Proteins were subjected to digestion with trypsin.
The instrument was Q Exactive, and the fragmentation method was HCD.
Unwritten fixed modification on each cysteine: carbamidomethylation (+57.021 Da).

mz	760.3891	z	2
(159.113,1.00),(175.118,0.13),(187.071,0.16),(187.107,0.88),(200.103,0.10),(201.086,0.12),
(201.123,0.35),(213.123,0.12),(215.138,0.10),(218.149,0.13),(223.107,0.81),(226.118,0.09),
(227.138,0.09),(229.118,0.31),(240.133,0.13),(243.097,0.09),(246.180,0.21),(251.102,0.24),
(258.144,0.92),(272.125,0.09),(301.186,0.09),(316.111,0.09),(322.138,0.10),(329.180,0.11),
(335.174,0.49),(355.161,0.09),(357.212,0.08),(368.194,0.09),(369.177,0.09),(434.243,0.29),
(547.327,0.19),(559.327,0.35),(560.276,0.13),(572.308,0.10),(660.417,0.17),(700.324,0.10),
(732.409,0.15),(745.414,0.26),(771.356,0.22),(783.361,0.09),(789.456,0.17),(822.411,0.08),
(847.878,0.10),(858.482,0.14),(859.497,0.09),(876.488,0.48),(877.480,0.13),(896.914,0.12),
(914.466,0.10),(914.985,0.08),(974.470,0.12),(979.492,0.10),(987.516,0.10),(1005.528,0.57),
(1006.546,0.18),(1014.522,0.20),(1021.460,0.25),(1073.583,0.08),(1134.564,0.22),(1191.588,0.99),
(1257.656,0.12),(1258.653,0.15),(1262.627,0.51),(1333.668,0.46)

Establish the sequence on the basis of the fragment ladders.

The neutral mass of the precursor (m/z 760.3891, 2+) is 1518.764 Da.

Beginning at water plus a proton (19.018), read the y ions from the C-terminus:
y ion 335.174: +316.156 = unidentified residues
y ion 434.243: +99.069 = V
y ion 547.327: +113.084 = L/I
y ion 660.417: +113.090 = L/I
y ion 789.456: +129.039 = E
y ion 876.488: +87.032 = S
y ion 1005.528: +129.040 = E
y ion 1134.564: +129.036 = E
y ion 1191.588: +57.024 = G
y ion 1262.627: +71.039 = A
y ion 1333.668: +71.041 = A
End of the y ladder to MH+: 186.10 = a gap (could be S + V, in either order)

b ladder (N-terminus first), start = proton (1.007):
b2 187.107: +186.100 = a gap (could be S + V, in either order)
b3 258.144: +71.037 = A
b4 329.180: +71.036 = A

The steps fix (186.100 Da)AAGEESELLV(316.156 Da), where a mass stands for residues that they leave open. Mass does not tell L from I, so L stands for either.

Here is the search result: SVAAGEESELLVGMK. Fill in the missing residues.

186.100: SV, 186.100 by calculation
316.156: GMK, 316.157 by calculation
Whole peptide: calculated 1518.760 Da, measured 1518.764.

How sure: 0.99
Peak labels: a2+ = 159.11 | int(GE) = 187.07 | b2+ = 187.11 | int(AAG) = 200.10 | b3-H2O+ = 240.13 | b3+ = 258.14 | a4+ = 301.19 | int(GEE) = 316.11 | b4+ = 329.18 | y3+ = 335.17 | b5-H2O+ = 368.19 | y4+ = 434.24 | y5+ = 547.33 | y6+ = 660.42 | y7+ = 789.46 | y8-H2O+ = 858.48 | y8+ = 876.49 | y9-H2O+ = 987.52 | y9+ = 1005.53 | y10+ = 1134.56 | y11+ = 1191.59 | y12+ = 1262.63 | y13+ = 1333.67